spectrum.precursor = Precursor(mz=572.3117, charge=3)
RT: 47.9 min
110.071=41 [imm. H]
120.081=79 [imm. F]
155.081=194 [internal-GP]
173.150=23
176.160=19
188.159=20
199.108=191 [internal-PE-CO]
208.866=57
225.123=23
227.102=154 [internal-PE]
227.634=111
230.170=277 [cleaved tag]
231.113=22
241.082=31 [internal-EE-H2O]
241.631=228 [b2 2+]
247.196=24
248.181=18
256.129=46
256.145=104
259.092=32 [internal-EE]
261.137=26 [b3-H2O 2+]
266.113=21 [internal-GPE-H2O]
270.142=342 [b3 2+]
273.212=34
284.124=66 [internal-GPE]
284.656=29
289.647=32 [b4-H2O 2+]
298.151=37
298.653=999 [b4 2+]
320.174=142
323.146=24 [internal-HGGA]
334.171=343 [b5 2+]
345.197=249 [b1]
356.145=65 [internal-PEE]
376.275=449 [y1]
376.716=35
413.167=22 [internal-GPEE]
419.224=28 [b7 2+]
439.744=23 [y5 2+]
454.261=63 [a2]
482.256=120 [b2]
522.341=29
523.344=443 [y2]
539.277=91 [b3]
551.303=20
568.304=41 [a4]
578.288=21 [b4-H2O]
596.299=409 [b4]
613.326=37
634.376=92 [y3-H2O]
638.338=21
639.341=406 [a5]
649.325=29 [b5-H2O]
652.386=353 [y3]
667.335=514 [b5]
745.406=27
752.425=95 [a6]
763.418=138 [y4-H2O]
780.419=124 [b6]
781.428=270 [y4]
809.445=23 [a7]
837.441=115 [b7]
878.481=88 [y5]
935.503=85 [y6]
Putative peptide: [TMT6plex]-DHGGALGPEEFK[TMT6plex] [confident]
Modified residues: a TMT 6/10/11-plex tag on the N-terminus and a TMT 6/10/11-plex tag on K12 | Molecular formula: C71[13C]8H121N17[15N]2O23 | Mass error: +2.4 ppm | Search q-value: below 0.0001 | Species: Homo sapiens | Observed mass: 1713.913 Da

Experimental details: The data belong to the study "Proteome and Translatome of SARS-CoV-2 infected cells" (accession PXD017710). Derived from Homo sapiens. The sample: run type: fraction series; material: cells; fraction: 3. Enzyme: trypsin. Instrument used: Q Exactive HF. Fragmentation used: HCD.